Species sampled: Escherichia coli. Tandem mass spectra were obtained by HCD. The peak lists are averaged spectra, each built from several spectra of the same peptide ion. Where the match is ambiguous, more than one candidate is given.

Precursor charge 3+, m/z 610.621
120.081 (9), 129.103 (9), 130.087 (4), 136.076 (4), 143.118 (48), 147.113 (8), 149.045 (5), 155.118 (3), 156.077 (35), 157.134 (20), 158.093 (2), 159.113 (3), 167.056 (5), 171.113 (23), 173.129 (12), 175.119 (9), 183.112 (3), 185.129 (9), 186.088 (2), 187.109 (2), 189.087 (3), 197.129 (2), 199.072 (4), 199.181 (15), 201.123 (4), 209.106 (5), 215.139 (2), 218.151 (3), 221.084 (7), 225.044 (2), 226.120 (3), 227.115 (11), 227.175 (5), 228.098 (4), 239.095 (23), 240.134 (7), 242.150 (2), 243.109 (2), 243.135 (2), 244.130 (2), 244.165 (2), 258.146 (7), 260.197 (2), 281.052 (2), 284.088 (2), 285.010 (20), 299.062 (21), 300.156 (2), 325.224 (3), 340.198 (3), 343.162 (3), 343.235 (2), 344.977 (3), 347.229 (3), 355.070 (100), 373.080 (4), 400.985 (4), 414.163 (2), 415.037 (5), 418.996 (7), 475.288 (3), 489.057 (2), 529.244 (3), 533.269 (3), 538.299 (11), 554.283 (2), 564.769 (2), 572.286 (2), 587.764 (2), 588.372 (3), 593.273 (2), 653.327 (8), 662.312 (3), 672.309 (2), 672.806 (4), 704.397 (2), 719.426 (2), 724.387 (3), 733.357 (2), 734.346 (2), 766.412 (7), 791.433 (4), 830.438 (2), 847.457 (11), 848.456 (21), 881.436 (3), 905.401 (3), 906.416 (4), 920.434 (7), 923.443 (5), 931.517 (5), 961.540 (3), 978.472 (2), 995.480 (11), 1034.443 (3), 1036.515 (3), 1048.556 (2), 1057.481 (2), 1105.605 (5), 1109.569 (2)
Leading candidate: GIESVTDAHGYQTMLAH (confidence 99%)
Formula: C78H120N22O27S | Calculated mass: 1828.8414 Da | Matched intensity: 22% | Backbone bonds with an ion: 10 of 16 | Protein match: HTH-type transcriptional regulator GntR (gntR, P0ACP5) | Protein positions: 84-100 | Residues whose order the peaks leave open: G1-I2, S4-V5, T6-D7, G10-Q12, T13-M14
Fragment annotation: 136.08 imm. Y; 143.12 a(2); 156.08 y(1); 171.11 b(2); 209.11 y(2)-H2O; 227.12 y(2); 300.16 b(3); 340.20 y(3); 529.24 y(9)^2; 564.77 y(10)^2; 572.29 y(5); 672.81 y(12)^2; 920.43 y(8); 1057.48 y(9)